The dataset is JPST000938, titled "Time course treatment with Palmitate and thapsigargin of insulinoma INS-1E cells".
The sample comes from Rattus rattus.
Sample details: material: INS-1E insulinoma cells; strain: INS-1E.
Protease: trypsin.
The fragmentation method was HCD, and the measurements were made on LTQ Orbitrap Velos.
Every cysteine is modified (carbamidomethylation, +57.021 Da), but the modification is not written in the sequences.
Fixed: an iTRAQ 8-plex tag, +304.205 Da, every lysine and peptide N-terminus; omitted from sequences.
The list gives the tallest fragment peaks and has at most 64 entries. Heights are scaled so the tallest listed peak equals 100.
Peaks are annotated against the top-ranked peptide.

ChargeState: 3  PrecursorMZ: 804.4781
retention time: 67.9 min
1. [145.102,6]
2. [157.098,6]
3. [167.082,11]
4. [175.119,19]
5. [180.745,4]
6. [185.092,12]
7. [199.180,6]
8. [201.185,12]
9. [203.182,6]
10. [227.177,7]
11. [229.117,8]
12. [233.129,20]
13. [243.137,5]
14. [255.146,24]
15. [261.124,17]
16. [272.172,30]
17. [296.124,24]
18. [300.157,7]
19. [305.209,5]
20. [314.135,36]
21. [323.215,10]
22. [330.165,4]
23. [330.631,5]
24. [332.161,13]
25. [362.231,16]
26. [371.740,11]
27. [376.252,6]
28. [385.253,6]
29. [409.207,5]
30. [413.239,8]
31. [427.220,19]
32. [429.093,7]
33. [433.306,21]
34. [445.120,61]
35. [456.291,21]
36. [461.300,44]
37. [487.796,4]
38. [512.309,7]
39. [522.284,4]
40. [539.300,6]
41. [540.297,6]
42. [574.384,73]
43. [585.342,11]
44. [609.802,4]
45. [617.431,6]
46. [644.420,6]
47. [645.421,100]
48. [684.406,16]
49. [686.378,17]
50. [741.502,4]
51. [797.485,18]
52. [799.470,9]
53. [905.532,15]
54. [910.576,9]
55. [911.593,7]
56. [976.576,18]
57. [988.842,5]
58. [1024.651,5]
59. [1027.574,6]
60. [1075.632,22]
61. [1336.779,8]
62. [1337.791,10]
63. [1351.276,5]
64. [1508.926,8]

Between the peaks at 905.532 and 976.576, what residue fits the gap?
The step is 71.044; alanine (A) has residue mass 71.037 and matches it.

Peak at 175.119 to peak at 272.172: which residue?
The residue mass of proline (P) is 97.053, which matches the gap of 97.053.

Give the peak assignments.
internal PS-28 157.10
internal PS-18 167.08
y1 175.12
internal PS 185.09
internal LL-28 199.18
internal LL 227.18
internal VE 229.12
internal PY-28 233.13
internal EL 243.14
y2-17 255.15
internal PY 261.12
y2 272.17
internal PSE-18 296.12
internal VEA 300.16
cleaved tag 305.21
internal PSE 314.14
internal SEL 330.17
internal APY 332.16
b1 362.23
y3 385.25
internal LVEA 413.24
internal PSEL 427.22
a2 433.31
y4 456.29
b2 461.30
internal PSELL 540.30
b3 574.38
y5 585.34
a4 617.43
b4 645.42
y6 684.41
y7 797.49
b6 905.53
y8 910.58
y8 isotope 911.59
b7 976.58
b8 1075.63
y12 1336.78
y12 isotope 1337.79

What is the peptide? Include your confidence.
1. GVLAPYAVPSELLLVEAIPR | high

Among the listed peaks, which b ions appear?
b1, b2, b3, b4, b6, b7 and b8.

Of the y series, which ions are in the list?
y1, y2, y3, y4, y5, y6, y7, y8 and y12.

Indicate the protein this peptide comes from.
Acyl-CoA synthetase family member 3 (Acsf3, D3ZUX7, Rattus norvegicus), residues 620 to 639.